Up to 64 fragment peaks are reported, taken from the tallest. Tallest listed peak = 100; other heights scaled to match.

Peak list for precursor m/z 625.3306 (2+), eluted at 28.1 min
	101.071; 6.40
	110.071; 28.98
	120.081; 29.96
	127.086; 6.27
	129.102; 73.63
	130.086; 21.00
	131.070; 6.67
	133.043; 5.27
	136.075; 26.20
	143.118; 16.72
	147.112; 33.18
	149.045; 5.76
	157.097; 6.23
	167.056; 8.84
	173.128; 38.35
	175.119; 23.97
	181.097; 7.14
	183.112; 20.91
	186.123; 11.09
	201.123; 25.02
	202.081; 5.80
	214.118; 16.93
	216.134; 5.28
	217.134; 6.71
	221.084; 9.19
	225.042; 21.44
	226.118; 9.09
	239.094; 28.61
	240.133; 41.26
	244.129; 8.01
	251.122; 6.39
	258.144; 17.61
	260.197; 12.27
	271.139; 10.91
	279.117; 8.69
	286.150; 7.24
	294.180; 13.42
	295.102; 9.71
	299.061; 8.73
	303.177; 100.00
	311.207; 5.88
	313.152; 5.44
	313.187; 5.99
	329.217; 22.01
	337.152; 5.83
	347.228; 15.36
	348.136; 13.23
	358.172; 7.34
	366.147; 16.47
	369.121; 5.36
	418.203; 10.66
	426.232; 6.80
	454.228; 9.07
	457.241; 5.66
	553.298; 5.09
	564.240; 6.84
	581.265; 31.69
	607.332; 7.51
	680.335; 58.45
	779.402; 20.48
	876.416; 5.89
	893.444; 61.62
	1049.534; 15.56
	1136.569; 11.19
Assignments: 175.119 is y1, 303.177 is y2, 418.203 is y3, 581.265 is y4, 680.335 is y5, 779.402 is y6, 893.444 is y7, 1049.534 is y9, 1136.569 is y10, 201.123 is b2, 258.144 is b3, 286.150 is y2-NH3, 564.240 is y4-NH3, 876.416 is y7-NH3, 183.112 is b2-H2O, 240.133 is b3-H2O, 454.228 is b5-NH3, 553.298 is b6-NH3, 173.128 is a2, 129.102 is internal GV-CO, 157.097 is internal GV, 186.123 is internal VN-CO, 214.118 is internal VN, 226.118 is internal SGV-H2O, 244.129 is internal SGV, 271.139 is internal GVN, 313.187 is internal VNV, 358.172 is internal SGVN, 101.071 is immonium Q, 136.075 is immonium Y
Potential peptides:
#1 LSGVNVVYDQR: secure
Intensity explained: 63% | Bonds covered: 10 of 10 | Source protein: Transformer-2 protein homolog alpha (TRA2A, Q13595) | Location: 145-155 | Species: Homo sapiens | Order not fixed by the main ion series: none

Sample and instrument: Biological source: Homo sapiens. Sample details: run type: fraction series; strain: MHCC97H; material: cells; health: hepatocellular carcinoma; method: Q Exactive, data-dependent LC-MS/MS. Note that fragmentation was by HCD.